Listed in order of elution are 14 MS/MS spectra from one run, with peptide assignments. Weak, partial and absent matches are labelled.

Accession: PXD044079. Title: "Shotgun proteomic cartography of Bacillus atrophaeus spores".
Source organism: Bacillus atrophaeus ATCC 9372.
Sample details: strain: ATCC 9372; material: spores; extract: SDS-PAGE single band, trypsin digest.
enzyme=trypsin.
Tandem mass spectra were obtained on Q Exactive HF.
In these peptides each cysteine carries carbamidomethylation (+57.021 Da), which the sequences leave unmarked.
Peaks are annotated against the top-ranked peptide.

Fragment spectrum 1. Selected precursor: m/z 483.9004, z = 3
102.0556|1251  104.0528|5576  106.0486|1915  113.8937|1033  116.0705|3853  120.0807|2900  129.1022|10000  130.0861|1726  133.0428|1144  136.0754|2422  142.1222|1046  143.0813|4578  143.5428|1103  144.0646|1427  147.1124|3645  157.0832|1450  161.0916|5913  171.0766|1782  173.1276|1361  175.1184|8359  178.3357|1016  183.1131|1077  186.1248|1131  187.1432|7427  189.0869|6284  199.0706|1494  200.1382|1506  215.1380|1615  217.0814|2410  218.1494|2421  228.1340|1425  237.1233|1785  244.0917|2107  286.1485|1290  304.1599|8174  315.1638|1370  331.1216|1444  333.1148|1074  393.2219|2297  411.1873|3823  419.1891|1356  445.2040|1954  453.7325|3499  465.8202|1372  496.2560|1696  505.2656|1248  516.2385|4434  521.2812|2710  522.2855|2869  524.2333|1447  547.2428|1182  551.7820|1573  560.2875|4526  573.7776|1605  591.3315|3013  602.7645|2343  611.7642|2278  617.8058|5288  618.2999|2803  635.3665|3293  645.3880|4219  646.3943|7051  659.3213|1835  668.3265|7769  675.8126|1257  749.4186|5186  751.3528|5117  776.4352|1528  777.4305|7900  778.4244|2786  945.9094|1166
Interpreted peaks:
175.12 → y(1)+ +R
304.16 → y(2)+ +E
419.19 → y(3)+ +D
516.24 → y(4)+ +P
315.16 → y(5)++ +L
547.24 → y(9)++
611.76 → y(10)++ +E
675.81 → y(11)++ +K
411.19 → b(7)++
286.15 → y(2)-H2O+
602.76 → y(10)-H2O++
102.06 → immonium E
Top candidate: VKESIPELPDER + a calcium ion in place of two protons (+37.947 Da) (site open)
ID confidence: probable, 90%
Also possible: n/a
Protein's organism: Bacillus atrophaeus

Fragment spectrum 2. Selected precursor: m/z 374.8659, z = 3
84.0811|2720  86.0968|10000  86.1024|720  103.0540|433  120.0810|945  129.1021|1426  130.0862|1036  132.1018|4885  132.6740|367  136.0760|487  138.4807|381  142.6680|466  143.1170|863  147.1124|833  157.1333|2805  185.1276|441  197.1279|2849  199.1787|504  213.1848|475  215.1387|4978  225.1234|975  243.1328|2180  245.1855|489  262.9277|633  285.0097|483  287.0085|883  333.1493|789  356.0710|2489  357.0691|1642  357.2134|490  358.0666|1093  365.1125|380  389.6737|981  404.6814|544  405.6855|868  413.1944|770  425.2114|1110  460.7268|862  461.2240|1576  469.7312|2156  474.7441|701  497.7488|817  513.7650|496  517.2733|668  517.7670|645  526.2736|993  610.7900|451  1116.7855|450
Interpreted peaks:
147.11 → y(1)+ +K
413.19 → y(8)++
469.73 → y(9)++ +I
526.27 → y(10)++ +L
185.13 → b(2)+ +AL
129.10 → y(1)-H2O+
130.09 → y(1)-NH3+
404.68 → y(8)-NH3++
460.73 → y(9)-H2O++
461.22 → y(9)-NH3++
517.27 → y(10)-H2O++
517.77 → y(10)-NH3++
157.13 → a(2)+
84.08 → immonium K-NH3
86.10 → immonium L/I
Top candidate: ALIEAGANVVK with a calcium ion in place of two protons (+37.947 Da); the site is not settled
ID confidence: possible, 40%
Also possible: n/a

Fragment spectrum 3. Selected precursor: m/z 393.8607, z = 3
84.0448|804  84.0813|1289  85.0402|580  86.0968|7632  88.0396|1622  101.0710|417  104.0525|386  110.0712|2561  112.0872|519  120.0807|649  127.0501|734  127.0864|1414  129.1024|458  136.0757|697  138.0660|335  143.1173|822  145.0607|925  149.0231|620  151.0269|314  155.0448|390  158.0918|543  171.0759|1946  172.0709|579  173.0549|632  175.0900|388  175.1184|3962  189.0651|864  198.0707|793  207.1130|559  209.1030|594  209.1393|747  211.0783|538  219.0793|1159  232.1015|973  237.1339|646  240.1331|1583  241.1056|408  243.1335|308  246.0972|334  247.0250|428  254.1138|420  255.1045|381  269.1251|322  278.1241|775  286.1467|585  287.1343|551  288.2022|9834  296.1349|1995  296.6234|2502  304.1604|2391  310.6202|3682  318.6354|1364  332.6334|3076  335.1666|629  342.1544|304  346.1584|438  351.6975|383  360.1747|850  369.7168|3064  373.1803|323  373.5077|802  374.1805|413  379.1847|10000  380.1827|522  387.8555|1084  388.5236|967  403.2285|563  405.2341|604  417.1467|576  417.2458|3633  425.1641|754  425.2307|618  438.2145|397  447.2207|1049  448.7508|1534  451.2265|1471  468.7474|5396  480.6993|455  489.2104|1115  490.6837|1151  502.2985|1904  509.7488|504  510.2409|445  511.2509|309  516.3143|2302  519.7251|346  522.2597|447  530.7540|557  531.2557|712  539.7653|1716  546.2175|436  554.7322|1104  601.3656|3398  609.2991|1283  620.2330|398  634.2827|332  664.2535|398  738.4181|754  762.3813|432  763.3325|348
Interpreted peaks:
175.12 → y(1)+ +R
304.16 → y(2)+ +E
417.25 → y(3)+ +I
516.31 → y(4)+ +V
342.15 → y(5)++ +E(+37.95)
447.22 → y(7)++ +PL
511.25 → y(8)++ +Q
539.77 → y(9)++ +G
360.17 → y(9)+++
287.13 → b(3)+ +TGQ
664.25 → b(6)+ +PLE(+37.95)
763.33 → b(7)+ +V
158.09 → y(1)-NH3+
286.15 → y(2)-H2O+
438.21 → y(7)-H2O++
530.75 → y(9)-H2O++
531.26 → y(9)-NH3++
269.13 → b(3)-H2O+
387.86 → parent-H2O+++
84.04 → immonium E-H2O
86.10 → immonium L/I
101.07 → immonium Q
112.09 → immonium R-NH3
Top candidate: TGQPLEVIER plus a calcium ion in place of two protons (+37.947 Da), site not determined
ID confidence: probable, 90%
Also possible: n/a
Protein's organism: Bacillus atrophaeus

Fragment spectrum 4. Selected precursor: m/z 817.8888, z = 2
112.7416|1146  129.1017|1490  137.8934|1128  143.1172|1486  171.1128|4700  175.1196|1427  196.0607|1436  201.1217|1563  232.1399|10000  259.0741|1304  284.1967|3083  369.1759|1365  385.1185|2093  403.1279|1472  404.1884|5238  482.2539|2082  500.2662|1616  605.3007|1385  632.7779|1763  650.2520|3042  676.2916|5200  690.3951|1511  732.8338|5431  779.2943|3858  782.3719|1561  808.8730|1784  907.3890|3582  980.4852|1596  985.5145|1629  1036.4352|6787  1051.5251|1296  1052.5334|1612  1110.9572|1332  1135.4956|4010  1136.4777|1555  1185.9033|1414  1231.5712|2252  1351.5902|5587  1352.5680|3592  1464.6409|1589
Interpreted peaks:
175.12 → y(1)+ +R
232.14 → y(2)+ +G
404.19 → y(4)+ +GD
650.25 → y(6)+ +MN(+0.98)
779.29 → y(7)+ +E
907.39 → y(8)+ +K
1036.44 → y(9)+ +E
1135.50 → y(10)+ +V
632.78 → y(11)++ +E
1351.59 → y(12)+ +S
676.29 → y(12)++
1464.64 → y(13)+ +I
732.83 → y(13)++
782.37 → y(14)++ +V
171.11 → b(2)+ +AV
284.20 → b(3)+ +I
500.27 → b(5)+ +SE
985.51 → b(9)+
1231.57 → b(11)+ +MN(+0.98)
482.25 → b(5)-H2O+
143.12 → a(2)+
808.87 → parent-H2O++
201.12 → internal IS
Top candidate: AVISEVEKEMN(+0.98)GDGR
ID confidence: confident, 99%
Also possible: n/a
Elemental formula: C66H111N19O27S | Calculated monoisotopic mass: 1633.7618 Da | Bond coverage: 12 of 14 | Protein's organism: Bacillus atrophaeus | Order taken from the database: M10-N11, G12-D13

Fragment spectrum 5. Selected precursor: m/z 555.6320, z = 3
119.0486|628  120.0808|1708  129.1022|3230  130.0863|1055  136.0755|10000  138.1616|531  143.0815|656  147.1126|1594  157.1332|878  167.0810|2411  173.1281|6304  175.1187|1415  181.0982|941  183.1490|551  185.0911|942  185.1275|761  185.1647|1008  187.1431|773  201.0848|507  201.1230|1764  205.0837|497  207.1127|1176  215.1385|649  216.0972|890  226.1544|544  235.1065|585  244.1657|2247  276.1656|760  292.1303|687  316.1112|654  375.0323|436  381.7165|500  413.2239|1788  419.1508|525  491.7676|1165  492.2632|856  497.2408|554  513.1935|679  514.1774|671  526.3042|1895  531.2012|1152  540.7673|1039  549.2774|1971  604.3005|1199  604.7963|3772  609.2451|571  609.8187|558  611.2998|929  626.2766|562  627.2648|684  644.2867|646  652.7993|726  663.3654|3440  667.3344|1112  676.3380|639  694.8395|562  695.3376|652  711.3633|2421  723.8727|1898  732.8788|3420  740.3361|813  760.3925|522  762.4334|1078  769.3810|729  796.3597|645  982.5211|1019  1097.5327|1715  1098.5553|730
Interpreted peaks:
147.11 → y(1)+ +K
244.17 → y(2)+ +P
676.34 → y(11)++
732.88 → y(12)++ +L
201.12 → b(2)+ +SL
540.77 → b(9)++
711.36 → b(12)++ +EIV
129.10 → y(1)-H2O+
130.09 → y(1)-NH3+
226.15 → y(2)-H2O+
667.33 → y(11)-H2O++
723.87 → y(12)-H2O++
173.13 → a(2)+
Top candidate: SLLDEKLKDEIVPK with a calcium ion in place of two protons (+37.947 Da); the site is not settled
ID confidence: possible, 40%
Also possible: n/a

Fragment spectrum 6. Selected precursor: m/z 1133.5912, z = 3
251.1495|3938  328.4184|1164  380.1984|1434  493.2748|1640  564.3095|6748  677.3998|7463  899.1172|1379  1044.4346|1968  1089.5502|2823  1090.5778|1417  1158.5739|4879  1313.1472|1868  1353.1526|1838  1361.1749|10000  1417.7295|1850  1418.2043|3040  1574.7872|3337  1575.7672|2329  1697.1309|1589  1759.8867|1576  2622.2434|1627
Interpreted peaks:
1158.57 → y(10)+
1361.17 → y(25)++
1417.73 → y(26)++ +L
251.15 → b(2)+ +HI
380.20 → b(3)+ +E
493.27 → b(4)+ +I
564.31 → b(5)+ +A
677.40 → b(6)+ +L
1313.15 → b(25)++
Top candidate: HIEIALPPGVTYQEGDHLGVLPSNSQEKVNR with an M+1 precursor
ID confidence: possible, 60%
Also possible: n/a

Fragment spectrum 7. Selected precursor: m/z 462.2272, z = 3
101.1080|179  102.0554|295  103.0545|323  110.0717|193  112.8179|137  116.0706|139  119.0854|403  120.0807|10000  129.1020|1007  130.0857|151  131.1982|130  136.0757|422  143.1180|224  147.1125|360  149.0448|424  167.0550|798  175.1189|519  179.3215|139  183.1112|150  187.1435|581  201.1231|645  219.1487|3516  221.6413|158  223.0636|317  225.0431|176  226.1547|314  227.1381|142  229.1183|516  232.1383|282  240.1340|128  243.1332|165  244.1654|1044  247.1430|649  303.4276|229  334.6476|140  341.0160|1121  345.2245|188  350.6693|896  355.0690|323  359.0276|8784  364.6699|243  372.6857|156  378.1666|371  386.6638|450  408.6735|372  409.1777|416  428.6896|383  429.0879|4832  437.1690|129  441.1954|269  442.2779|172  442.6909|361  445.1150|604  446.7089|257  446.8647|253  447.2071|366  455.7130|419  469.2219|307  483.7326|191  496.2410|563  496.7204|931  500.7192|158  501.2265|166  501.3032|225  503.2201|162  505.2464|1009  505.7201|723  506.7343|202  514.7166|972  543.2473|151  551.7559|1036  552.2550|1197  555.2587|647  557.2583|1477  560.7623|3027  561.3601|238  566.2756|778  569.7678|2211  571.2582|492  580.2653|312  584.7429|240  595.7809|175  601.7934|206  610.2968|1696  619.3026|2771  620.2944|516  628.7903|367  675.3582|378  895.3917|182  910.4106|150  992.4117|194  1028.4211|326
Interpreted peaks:
147.11 → y(1)+ +K
244.17 → y(2)+ +P
501.30 → y(5)+ +SGL
334.65 → y(6)++ +E(+37.95)
910.41 → y(8)+ +LE
455.71 → y(8)++
505.25 → y(9)++ +V
569.77 → y(10)++ +E
619.30 → y(11)++ +V
247.14 → b(2)+ +FV
1028.42 → b(9)+
129.10 → y(1)-H2O+
130.09 → y(1)-NH3+
226.15 → y(2)-H2O+
227.14 → y(2)-NH3+
446.71 → y(8)-H2O++
496.24 → y(9)-H2O++
560.76 → y(10)-H2O++
610.30 → y(11)-H2O++
219.15 → a(2)+
201.12 → internal VE-CO
229.12 → internal VE
243.13 → internal LE
101.11 → immonium K
102.06 → immonium E
120.08 → immonium F
Top candidate: FVEVLEESGLPK plus a calcium ion in place of two protons (+37.947 Da), site not determined
ID confidence: probable, 90%
Also possible: n/a
Protein's organism: Bacillus atrophaeus

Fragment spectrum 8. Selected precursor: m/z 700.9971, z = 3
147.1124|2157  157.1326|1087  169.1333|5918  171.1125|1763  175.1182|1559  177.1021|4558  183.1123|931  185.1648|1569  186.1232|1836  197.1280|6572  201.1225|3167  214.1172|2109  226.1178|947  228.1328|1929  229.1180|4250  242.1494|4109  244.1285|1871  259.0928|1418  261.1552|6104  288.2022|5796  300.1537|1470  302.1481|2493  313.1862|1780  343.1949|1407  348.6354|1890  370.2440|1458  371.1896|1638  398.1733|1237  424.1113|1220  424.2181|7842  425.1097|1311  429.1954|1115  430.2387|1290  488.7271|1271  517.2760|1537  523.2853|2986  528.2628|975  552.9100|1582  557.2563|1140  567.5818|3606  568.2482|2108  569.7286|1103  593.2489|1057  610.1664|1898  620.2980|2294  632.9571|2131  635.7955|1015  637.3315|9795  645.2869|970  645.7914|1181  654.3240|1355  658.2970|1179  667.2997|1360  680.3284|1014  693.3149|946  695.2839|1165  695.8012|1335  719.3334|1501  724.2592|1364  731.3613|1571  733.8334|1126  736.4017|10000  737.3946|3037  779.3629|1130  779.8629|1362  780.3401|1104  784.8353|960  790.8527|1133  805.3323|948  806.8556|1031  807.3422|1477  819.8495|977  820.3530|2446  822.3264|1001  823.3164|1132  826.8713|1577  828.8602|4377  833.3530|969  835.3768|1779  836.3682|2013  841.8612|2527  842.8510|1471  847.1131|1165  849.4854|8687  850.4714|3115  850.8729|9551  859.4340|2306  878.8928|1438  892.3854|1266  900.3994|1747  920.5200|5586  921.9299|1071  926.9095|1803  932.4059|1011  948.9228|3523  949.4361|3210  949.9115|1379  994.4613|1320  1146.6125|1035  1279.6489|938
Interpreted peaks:
175.12 → y(1)+ +R
430.24 → y(4)+ +PGT
517.28 → y(5)+ +S
654.32 → y(6)+ +H
994.46 → y(9)+ +PNE
695.28 → y(12)++ +PE(+21.98)M(+15.99)
850.87 → y(15)++ +PTL
900.40 → y(16)++ +V
948.92 → y(17)++ +P
302.15 → b(3)+ +GFP
836.37 → b(15)++
488.73 → y(9)-H2O++
841.86 → y(15)-H2O++
177.10 → a(2)+
Top candidate: GFPVPTLPEM(+15.99)PNEHSPGTR plus a sodium ion in place of a proton (+21.982 Da), site not determined
ID confidence: possible, 40%
Also possible: n/a

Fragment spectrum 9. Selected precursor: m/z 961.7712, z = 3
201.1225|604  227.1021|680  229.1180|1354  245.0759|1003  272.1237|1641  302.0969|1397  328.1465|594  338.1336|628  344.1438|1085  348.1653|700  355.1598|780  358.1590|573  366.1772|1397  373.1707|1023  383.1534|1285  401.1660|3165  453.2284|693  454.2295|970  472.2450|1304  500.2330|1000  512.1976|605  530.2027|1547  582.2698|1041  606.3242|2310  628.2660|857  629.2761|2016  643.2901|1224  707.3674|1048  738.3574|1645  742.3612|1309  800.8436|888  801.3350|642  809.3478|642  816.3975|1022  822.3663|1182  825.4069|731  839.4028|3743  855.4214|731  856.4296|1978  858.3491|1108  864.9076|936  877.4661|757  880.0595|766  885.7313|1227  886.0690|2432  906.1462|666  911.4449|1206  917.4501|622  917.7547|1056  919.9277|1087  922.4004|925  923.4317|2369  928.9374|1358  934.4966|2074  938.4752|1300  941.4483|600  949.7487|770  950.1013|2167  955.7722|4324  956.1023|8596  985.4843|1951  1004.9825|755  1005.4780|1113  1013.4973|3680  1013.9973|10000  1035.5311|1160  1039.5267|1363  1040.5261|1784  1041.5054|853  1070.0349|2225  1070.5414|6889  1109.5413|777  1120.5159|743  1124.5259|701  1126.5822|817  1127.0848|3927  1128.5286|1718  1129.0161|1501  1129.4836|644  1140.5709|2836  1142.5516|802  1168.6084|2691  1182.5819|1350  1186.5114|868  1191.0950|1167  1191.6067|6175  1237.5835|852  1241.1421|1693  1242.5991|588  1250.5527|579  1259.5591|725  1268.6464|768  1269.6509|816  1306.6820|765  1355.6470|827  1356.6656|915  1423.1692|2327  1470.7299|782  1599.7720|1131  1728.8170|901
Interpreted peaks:
1040.53 → y(8)+
1168.61 → y(9)+ +K
1128.53 → y(17)++
1259.56 → y(19)++ +FD
885.73 → y(20)+++ +H
923.43 → y(21)+++ +I
229.12 → b(2)+ +DI
366.18 → b(3)+ +H
628.27 → b(5)+ +FD
800.84 → b(12)++
858.35 → b(13)++ +D
922.40 → b(14)++ +K
1250.55 → y(19)-H2O++
348.17 → b(3)-H2O+
201.12 → a(2)+
955.77 → parent-H2O+++
956.10 → parent-NH3+++
886.07 → y(20)+++ isotope
Top candidate: DIHFDFEYLRPEDKEAYNQFLR, carrying a calcium ion in place of two protons (+37.947 Da) at an undetermined site
ID confidence: possible, 40%
Also possible: n/a

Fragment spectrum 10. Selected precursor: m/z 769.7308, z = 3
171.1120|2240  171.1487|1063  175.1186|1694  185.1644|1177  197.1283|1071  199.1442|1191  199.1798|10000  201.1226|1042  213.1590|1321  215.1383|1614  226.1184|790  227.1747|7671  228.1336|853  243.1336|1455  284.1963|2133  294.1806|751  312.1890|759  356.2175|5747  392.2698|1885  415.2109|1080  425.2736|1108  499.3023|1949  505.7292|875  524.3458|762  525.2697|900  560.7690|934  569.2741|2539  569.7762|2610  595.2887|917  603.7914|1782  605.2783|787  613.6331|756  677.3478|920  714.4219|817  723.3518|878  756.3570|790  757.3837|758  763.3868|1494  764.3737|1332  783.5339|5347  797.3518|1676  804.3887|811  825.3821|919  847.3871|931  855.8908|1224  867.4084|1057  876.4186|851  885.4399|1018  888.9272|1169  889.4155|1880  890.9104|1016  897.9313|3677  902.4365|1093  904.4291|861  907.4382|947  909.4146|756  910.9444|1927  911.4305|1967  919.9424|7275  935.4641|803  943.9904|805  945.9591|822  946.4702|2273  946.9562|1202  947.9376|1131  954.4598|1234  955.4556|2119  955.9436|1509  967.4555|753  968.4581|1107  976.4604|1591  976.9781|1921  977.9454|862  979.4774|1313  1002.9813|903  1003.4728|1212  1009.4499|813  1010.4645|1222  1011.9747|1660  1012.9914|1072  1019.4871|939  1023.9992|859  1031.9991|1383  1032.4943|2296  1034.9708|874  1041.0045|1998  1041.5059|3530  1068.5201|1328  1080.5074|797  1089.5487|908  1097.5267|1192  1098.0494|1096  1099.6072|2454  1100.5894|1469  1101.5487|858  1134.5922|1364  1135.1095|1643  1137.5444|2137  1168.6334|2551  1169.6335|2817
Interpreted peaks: no assignments
Top candidate: none found

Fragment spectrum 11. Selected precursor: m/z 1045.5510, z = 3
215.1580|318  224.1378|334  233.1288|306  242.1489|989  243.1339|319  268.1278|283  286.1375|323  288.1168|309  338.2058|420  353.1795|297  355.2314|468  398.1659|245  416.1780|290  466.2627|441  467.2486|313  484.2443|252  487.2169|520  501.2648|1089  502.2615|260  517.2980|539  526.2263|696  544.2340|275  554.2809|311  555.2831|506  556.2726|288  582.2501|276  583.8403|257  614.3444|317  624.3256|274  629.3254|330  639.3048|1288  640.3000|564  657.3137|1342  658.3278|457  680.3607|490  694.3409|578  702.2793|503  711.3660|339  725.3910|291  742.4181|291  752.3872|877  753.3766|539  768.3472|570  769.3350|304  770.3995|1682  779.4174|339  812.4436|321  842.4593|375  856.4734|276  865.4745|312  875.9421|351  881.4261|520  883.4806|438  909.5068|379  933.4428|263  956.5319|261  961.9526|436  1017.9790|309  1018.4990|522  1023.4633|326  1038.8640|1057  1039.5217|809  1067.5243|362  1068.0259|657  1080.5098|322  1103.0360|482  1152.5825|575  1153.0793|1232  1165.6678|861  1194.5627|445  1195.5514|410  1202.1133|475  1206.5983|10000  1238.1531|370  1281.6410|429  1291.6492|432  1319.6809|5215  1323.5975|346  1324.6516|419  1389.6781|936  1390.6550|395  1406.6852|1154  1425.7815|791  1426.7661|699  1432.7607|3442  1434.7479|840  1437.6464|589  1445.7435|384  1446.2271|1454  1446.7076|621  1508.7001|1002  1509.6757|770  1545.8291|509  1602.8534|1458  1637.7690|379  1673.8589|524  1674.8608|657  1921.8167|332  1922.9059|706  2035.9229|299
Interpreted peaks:
517.30 → y(5)+
680.36 → y(6)+ +Y
779.42 → y(7)+ +V
1080.51 → y(10)+ +GED
1194.56 → y(11)+ +N
1323.60 → y(12)+ +E
1509.68 → y(14)+ +AN(+0.98)
1637.77 → y(15)+ +K
875.94 → y(16)++ +L
933.44 → y(17)++ +D
1922.91 → y(18)+ +G
961.95 → y(18)++
1018.50 → y(19)++ +L
1068.03 → y(20)++ +V
1153.08 → y(22)++ +VA
1238.15 → y(24)++ +AV
1281.64 → y(25)++ +S
1389.68 → y(27)++ +ES
1446.23 → y(28)++ +I
242.15 → b(2)+ +QI
355.23 → b(3)+ +I
658.33 → b(6)+ +ESS
224.14 → b(2)-H2O+
338.21 → b(3)-NH3+
466.26 → b(4)-H2O+
467.25 → b(4)-NH3+
554.28 → b(5)-NH3+
711.37 → b(7)-H2O+
909.51 → b(9)-H2O+
1038.86 → parent-H2O+++
286.14 → internal LGD
555.28 → b(5)-NH3+ isotope
Top candidate: QIIESSAVVAVLGDLKAN(+0.98)ENGEDVYGELAK with an M+2 precursor
ID confidence: possible, 60%
Also possible: QIIESSAVVAVLGDLKANENGEDVYGELAK with an M+3 precursor [unlikely, 15%]; QIIESSAVVAVLGDLKANEN(+0.98)GEDVYGELAK with an M+2 precursor [unlikely, 15%]
Protein's organism: Bacillus atrophaeus

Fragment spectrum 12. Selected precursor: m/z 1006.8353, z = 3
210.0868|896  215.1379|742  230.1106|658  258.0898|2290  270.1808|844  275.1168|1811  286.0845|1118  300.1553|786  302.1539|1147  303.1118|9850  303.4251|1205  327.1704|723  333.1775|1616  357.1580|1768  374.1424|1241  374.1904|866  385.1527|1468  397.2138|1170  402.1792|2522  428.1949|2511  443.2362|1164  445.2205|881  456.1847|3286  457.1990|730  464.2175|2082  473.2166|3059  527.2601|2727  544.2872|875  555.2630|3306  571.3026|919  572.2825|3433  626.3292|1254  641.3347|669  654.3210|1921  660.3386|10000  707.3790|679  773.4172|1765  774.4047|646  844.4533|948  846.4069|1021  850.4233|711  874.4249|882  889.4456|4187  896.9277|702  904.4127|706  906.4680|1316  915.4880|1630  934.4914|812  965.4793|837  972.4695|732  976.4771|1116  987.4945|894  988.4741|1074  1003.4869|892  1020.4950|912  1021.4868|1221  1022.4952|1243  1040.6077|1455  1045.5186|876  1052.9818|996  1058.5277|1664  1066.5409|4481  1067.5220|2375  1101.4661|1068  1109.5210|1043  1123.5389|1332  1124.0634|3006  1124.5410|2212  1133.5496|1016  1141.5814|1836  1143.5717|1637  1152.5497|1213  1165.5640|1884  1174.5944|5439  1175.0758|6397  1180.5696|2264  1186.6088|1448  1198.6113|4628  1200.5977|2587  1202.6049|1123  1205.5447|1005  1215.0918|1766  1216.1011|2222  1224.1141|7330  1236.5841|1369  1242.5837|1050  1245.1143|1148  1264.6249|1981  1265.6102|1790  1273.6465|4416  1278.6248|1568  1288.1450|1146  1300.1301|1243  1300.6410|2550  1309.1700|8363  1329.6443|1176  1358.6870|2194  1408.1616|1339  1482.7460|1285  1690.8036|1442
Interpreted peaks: no assignments
Top candidate: no confident match

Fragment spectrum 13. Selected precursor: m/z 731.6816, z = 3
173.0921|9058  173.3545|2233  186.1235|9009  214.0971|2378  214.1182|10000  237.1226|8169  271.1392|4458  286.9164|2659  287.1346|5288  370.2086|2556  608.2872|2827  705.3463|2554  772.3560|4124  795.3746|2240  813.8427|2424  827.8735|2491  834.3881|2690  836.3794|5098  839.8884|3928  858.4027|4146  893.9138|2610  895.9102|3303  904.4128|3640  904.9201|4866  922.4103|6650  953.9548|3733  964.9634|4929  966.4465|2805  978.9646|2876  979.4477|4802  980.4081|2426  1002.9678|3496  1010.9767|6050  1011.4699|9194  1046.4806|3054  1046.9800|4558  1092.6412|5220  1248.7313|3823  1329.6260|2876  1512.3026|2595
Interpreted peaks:
237.12 → y(2)+ +FA
839.89 → y(14)++
904.41 → y(15)++ +E
953.95 → y(16)++ +V
1010.98 → y(17)++ +N
1046.48 → y(18)++ +A
173.09 → b(2)+ +TA
287.13 → b(3)+ +N
922.41 → b(16)++
978.96 → b(17)++ +L
895.91 → y(15)-NH3++
904.92 → y(15)++ isotope
1011.47 → y(17)++ isotope
1046.98 → y(18)++ isotope
Top candidate: TANVELTKEDISFIDELFA + a calcium ion in place of two protons (+37.947 Da) (site open)
ID confidence: possible, 40%
Also possible: n/a

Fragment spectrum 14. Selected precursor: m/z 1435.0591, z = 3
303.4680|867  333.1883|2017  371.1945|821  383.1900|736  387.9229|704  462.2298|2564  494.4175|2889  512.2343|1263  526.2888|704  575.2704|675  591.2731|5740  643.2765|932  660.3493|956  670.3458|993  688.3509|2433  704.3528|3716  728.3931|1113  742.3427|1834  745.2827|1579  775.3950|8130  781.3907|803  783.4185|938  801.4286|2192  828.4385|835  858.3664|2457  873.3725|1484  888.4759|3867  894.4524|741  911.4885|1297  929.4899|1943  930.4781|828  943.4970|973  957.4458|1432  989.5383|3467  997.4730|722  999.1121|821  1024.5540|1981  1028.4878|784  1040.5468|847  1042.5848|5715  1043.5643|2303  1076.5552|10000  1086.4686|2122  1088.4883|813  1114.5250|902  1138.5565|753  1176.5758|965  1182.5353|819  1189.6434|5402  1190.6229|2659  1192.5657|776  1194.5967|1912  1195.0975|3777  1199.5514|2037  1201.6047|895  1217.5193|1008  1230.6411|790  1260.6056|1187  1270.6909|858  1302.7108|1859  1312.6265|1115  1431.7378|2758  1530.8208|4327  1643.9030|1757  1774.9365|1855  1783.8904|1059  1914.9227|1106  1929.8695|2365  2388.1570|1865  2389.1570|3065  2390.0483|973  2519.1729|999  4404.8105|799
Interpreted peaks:
333.19 → y(3)+ +GTR
462.23 → y(4)+ +E
591.27 → y(5)+ +E
704.35 → y(6)+ +I
775.40 → y(7)+ +A
888.48 → y(8)+ +I
989.54 → y(9)+ +T
1076.56 → y(10)+ +S
1189.64 → y(11)+ +I
1302.71 → y(12)+ +L
1530.82 → y(14)+ +VE
1643.90 → y(15)+ +I
1774.94 → y(16)+ +M
2388.16 → y(22)+
1194.60 → y(22)++
575.27 → b(6)+
688.35 → b(7)+ +I
801.43 → b(8)+ +I
929.49 → b(9)+ +Q
1042.58 → b(10)+ +L
1783.89 → b(17)+
1914.92 → b(18)+ +M
943.50 → y(17)-H2O++
670.35 → b(7)-H2O+
783.42 → b(8)-H2O+
911.49 → b(9)-H2O+
1024.55 → b(10)-H2O+
660.35 → a(7)+
383.19 → internal PEGV
512.23 → internal PEGVE
643.28 → internal PEGVEM
1195.10 → y(22)++ isotope
2389.16 → y(22)+ isotope
Top candidate: TTDVTGIIQLPEGVEMVMPGDNTEMIVELISTIAIEEGTR with an M+1 precursor
ID confidence: possible, 60%
Also possible: TTDVTGIIQLPEGVEMVMPGDN(+0.98)TEMIVELISTIAIEEGTR [unlikely, 35%]
Protein's organism: Bacillus atrophaeus